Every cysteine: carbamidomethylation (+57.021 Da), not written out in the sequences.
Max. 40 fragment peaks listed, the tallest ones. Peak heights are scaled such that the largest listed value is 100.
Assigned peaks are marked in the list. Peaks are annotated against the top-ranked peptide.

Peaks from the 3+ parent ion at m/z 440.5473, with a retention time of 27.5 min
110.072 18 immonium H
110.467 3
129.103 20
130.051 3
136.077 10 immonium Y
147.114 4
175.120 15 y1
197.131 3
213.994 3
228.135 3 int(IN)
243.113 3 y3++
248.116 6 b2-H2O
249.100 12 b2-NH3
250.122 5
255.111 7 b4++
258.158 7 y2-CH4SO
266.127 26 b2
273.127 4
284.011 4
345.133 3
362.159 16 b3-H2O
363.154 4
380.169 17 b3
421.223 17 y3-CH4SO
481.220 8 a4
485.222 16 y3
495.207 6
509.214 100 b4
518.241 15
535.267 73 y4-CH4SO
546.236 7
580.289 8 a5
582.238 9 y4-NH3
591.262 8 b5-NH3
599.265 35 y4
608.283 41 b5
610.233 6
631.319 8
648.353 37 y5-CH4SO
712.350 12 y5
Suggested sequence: HQNEVINYM[+15.9949]R (confidence 99%)
Elemental formula: C55H86N18O18S; Calculated mass: 1318.6088 Da; Precursor error: +8.5 ppm; Explained intensity: 84%; Bonds covered: 7 of 9; Protein: Leucine zipper transcription factor-like protein 1 (LZTFL1, Q9NQ48); Protein positions: 10-19; Neutral mass: 1318.620 Da; Order taken from the database: H1-Q2, Y8-M9

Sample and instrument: Source organism: Homo sapiens. The data were collected using HCD fragmentation.